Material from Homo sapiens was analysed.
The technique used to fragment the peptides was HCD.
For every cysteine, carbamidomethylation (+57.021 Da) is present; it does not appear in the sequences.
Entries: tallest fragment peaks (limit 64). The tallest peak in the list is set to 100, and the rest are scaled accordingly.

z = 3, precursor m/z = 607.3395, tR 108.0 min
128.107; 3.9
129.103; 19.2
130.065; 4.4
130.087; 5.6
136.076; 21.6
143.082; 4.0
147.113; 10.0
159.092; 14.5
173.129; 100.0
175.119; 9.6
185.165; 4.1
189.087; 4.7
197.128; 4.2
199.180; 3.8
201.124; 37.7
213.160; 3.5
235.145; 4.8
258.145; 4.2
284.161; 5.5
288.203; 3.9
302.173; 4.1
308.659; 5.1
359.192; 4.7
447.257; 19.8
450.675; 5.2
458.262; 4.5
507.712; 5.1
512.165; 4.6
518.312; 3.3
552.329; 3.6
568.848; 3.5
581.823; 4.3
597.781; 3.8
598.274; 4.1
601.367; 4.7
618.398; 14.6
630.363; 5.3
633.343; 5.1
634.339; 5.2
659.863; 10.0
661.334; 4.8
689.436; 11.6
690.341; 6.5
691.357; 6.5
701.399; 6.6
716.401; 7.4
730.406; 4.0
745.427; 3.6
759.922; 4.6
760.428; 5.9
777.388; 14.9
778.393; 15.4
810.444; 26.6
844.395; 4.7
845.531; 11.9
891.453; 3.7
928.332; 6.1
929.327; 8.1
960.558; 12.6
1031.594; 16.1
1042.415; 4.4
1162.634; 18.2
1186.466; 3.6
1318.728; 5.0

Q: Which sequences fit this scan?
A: TVTSLGVMADGVAPVFKK [very strong, 99%]

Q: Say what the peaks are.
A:
m/z 147.113: y1
m/z 618.398: y5
m/z 689.436: y6
m/z 845.531: y8
m/z 960.558: y9
m/z 1031.594: y10
m/z 1162.634: y11
m/z 581.823: y11^2
m/z 1318.728: y13
m/z 659.863: y13^2
m/z 716.401: y14^2
m/z 759.922: y15^2
m/z 810.444: y16^2
m/z 201.124: b2
m/z 302.173: b3
m/z 129.103: y1-18
m/z 130.087: y1-17
m/z 601.367: y5-17
m/z 284.161: b3-18
m/z 173.129: a2
m/z 189.087: int(TS)
m/z 197.128: int(PV)
m/z 258.145: int(SLG)
m/z 359.192: int(TSLG)
m/z 760.428: y15^2 13C

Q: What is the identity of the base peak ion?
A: For m/z 173.129, the assignment is a2: the first 2 residues (TV), charge 1+, minus CO.

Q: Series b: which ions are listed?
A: b2 and b3.

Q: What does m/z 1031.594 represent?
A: That's y10 at m/z 1031.594, in other words the last 10 residues (ADGVAPVFKK), charge 1+.

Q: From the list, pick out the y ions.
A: y1, y5, y6, y8, y9, y10, y11, y13, y14, y15 and y16.